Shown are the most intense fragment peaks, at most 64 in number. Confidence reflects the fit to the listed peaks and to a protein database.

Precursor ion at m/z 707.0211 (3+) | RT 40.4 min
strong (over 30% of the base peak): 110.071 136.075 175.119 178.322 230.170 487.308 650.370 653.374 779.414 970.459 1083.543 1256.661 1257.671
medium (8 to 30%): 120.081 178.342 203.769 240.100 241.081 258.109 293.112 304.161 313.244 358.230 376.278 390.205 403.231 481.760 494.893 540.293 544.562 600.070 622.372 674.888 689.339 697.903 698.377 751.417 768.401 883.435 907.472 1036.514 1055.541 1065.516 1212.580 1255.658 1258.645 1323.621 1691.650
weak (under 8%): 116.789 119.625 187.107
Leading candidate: K(tmt)EYEQELSDDLHVER
Chance of being right: 0.98
Mods: a TMT 6/10/11-plex tag on K1
Formula: C88[13C]4H144N23[15N]O33
Calculated monoisotopic mass: 2118.0432 Da
Mass error: -0.8 ppm
Matched intensity: 67%
Bond coverage: 13 of 14
Protein: Large ribosomal subunit protein mL55 (MRPL55, Q7Z7F7)
Location: 104-118
Protein's organism: Homo sapiens
Observed mass: 2118.041 Da
Residues the ladder does not order: K1-E2
What each peak is:
110.07 → H immonium
136.08 → Y immonium
175.12 → y_1
230.17 → intact tag
240.10 → int EQ-H2O
258.11 → int EQ
293.11 → int EY
304.16 → y_2
403.23 → y_3
487.31 → b_2
540.29 → y_4
622.37 → a_3
650.37 → b_3
653.37 → y_5
751.42 → a_4
768.40 → y_6
779.41 → b_4
883.44 → y_7
907.47 → b_5
970.46 → y_8
1036.51 → b_6
1083.54 → y_9
1212.58 → y_10
1323.62 → y_11-NH3

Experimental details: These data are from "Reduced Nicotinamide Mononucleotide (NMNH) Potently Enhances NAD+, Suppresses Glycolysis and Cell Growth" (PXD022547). Biological source: Homo sapiens. Sample conditions: material: cultured cells. Digestion was done with trypsin. Acquisition: HCD on Orbitrap Fusion Lumos.